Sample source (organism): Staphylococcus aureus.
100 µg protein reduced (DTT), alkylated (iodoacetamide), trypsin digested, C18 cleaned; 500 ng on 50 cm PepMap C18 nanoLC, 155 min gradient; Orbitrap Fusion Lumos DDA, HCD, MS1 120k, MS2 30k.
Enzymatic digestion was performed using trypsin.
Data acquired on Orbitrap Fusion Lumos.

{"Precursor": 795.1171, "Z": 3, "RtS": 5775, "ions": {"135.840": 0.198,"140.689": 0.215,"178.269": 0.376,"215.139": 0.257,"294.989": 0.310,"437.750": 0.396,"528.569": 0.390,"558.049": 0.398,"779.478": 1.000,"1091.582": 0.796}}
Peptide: AAITHLLNQEISVDVPATLLHK (prob. 60%); alternatively none of these (prob. 40%)
Matched peaks: {"y7": 779.478, "b10": 1091.582, "internal IT": 215.139}